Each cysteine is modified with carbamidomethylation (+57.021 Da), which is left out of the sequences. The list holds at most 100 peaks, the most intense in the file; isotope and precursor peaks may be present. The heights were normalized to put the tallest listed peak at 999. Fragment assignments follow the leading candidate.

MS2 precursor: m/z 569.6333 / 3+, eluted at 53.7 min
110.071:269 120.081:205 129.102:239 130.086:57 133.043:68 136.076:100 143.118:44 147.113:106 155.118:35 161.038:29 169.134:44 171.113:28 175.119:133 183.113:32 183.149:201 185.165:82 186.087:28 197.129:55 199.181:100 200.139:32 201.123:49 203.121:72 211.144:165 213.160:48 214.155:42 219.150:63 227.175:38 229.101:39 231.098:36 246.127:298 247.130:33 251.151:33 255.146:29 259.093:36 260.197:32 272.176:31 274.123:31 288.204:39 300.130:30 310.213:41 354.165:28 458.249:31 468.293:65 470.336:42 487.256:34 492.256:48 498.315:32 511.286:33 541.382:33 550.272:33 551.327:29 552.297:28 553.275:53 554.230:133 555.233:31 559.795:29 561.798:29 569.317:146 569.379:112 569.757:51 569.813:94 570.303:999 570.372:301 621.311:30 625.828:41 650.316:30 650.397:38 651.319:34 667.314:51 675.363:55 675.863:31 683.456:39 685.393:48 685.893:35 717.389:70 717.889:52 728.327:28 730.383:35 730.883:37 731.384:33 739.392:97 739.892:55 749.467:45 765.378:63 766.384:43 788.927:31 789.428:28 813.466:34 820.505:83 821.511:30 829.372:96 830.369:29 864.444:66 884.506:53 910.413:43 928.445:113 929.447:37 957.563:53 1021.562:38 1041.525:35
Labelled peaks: 110.07 is imm(H) | 133.04 is a_1 | 175.12 is y_1 | 246.13 is a_2 | 247.13 is a_2 13C | 255.15 is y_2-NH3 | 272.18 is y_2 | 274.12 is b_2 | 300.13 is internal ANN | 468.29 is y_4 | 511.29 is y_9^2 | 551.33 is y_5-CH4SO | 650.40 is y_6-CH4SO | 685.39 is y_13-CH4SO^2 | 685.89 is y_13-CH4SO^2 13C | 717.39 is y_13^2 | 717.89 is y_13^2 13C | 749.47 is y_7-CH4SO | 813.47 is y_7 | 820.51 is y_8-CH4SO | 821.51 is y_8-CH4SO 13C | 884.51 is y_8 | 957.56 is y_9-CH4SO | 1021.56 is y_9
Leading candidate: CIANNLHAVVM(ox)PVPR
Assignment confidence: 99%
PTMs: oxidation on M11
Share of listed intensity explained: 22%
Bond coverage: 7 of 14
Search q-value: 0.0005
Source protein: DUF3343 domain-containing protein (GQ588_13085, A0A857DLN3)
Location: 20-34
Organism: Dehalobacter restrictus
Residues whose order the peaks leave open: C1-I2, A3-L6, V9-M11, P12-V13

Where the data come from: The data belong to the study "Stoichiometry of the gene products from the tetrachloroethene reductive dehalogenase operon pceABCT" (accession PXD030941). The sample comes from Dehalobacter restrictus. Enzymatic digestion was performed using trypsin. Instrument: Orbitrap Exploris 480 (fragmentation by HCD).